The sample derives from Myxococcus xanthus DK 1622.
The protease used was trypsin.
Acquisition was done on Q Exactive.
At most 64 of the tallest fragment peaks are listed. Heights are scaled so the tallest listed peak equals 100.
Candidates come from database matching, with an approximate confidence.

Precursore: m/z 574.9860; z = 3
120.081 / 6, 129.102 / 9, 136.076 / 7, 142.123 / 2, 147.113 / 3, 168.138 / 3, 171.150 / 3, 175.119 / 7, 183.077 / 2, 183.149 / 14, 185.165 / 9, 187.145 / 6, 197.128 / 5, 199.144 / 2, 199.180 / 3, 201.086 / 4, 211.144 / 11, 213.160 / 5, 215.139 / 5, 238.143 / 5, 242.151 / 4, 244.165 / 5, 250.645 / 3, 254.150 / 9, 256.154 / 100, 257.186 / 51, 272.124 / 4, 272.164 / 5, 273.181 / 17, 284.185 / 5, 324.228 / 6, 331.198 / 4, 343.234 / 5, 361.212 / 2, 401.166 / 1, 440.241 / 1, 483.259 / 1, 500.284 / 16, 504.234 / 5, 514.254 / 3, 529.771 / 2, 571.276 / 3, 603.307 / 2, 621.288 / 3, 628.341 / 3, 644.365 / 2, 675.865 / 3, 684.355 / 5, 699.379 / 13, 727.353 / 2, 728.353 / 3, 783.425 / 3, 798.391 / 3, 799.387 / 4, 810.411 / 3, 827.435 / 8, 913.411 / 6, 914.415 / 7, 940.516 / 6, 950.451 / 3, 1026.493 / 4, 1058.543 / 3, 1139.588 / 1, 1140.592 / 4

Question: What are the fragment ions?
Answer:
- y1, 175.119
- y4, 500.284
- y4++, 250.645
- y5, 628.341
- y6, 699.379
- y7, 827.435
- y8, 940.516
- b2, 213.160
- b7, 684.355
- b8, 783.425
- y4-NH3, 483.259
- y7-NH3, 810.411
- a2, 185.165

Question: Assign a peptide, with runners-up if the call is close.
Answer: VLAEAEAVLQAQPEVR
Posterior probability: 0.99

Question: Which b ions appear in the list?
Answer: b2, b7 and b8.

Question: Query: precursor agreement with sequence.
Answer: The calculated m/z comes out at 574.9843, for an error of +2.9 ppm.